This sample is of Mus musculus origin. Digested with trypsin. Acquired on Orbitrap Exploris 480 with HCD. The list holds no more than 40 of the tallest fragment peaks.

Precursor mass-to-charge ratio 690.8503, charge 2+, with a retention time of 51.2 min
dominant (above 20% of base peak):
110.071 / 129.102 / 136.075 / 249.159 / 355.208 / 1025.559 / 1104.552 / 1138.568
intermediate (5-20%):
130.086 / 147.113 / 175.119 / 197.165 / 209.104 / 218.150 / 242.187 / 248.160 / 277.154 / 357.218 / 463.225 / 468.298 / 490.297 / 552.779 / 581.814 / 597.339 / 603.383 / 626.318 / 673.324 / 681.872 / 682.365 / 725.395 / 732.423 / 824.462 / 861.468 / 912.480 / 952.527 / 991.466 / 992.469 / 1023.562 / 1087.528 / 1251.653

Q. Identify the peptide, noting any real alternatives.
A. YIDQEELNKTK
Estimated confidence: 99%

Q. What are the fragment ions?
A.
| m/z | ion |
|---|---|
| 129.102 | y1-H2O |
| 130.086 | y1-NH3 |
| 136.075 | immonium Y |
| 147.113 | y1 |
| 248.160 | y2 |
| 249.159 | a2 |
| 277.154 | b2 |
| 490.297 | y4 |
| 552.779 | y9^2 |
| 603.383 | y5 |
| 732.423 | y6 |
| 861.468 | y7 |
| 1087.528 | y9-NH3 |
| 1104.552 | y9 |